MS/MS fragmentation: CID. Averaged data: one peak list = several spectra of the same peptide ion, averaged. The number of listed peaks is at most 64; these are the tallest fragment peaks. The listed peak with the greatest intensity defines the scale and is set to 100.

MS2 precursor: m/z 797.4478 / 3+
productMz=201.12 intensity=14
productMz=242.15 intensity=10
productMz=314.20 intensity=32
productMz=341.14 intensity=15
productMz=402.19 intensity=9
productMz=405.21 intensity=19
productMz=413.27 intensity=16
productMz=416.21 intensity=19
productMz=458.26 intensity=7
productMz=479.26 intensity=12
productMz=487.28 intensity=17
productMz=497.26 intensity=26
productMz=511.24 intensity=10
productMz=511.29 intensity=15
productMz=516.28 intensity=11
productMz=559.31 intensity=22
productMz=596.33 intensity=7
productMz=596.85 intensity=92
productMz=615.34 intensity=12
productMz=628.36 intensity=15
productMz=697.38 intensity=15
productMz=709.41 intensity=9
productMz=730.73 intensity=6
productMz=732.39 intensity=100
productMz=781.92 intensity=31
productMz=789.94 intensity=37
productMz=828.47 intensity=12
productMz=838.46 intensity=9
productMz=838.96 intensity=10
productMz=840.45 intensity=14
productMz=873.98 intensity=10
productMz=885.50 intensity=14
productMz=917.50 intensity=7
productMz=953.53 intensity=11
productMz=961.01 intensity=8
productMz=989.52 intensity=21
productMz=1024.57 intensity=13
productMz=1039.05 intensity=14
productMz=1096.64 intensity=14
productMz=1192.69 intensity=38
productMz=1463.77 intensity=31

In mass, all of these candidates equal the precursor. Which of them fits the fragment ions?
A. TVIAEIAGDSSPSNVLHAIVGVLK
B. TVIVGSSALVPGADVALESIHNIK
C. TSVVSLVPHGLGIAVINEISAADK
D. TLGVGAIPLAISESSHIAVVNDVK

The answer is B. In terms of matched b and y ions, the counts are 3 for A, 17 for B, 0 for C and 1 for D.

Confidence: very high
Peaks accounted for: 511.29 y4, 840.45 y7, 953.53 y8, 1463.77 y14, 732.39 y14(2+), 781.92 y15(2+), 838.46 y16(2+), 873.98 y17(2+), 917.50 y18(2+), 961.01 y19(2+), 989.52 y20(2+), 1039.05 y21(2+), 730.73 y22(3+), 201.12 b2, 314.20 b3, 413.27 b4, 828.47 b9, 1024.57 b11, 697.38 b8-H2O, 341.14 int PGAD, 511.24 int PGADVA, 838.96 y16(2+)+i